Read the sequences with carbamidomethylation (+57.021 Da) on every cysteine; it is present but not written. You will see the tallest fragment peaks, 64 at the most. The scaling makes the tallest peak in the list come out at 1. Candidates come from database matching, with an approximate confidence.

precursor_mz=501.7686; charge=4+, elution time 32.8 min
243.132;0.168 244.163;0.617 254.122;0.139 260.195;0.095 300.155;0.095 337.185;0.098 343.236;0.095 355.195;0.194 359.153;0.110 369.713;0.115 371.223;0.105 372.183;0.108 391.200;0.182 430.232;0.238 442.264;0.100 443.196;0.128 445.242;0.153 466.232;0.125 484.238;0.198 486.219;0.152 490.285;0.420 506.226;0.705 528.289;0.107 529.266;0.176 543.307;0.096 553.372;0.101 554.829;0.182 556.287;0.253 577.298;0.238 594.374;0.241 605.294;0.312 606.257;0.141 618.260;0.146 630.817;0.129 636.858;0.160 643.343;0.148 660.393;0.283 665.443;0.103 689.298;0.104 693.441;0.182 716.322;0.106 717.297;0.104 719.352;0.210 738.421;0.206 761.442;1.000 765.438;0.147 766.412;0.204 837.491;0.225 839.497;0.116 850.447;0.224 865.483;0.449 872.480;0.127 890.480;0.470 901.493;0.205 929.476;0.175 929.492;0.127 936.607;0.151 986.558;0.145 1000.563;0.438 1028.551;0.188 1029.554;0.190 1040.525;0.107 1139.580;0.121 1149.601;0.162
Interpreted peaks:
mz,ion
244.163,y2
343.236,y3
391.200,b3
506.226,b4
553.372,y5
554.829,y10++
577.298,a5
605.294,b5
716.322,b6-NH3
929.476,b16++
936.607,y8
Hits:
1) FKDDVQYGDNRLPIVPK (99%)
Mass error: -1.2 ppm | Intensity explained: 22% | Bond coverage: 9 of 16 | From protein: TonB dependent receptor (CCNA_03615, A0A0H3CDK2) | Observed mass: 2003.045 Da

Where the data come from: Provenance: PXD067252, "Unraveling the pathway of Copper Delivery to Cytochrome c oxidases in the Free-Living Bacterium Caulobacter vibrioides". organism=Caulobacter vibrioides NA1000. The sample: strain: NA1000; material: whole cells. The peptides result from digestion with trypsin. The mass spectrometer was timsTOF Pro.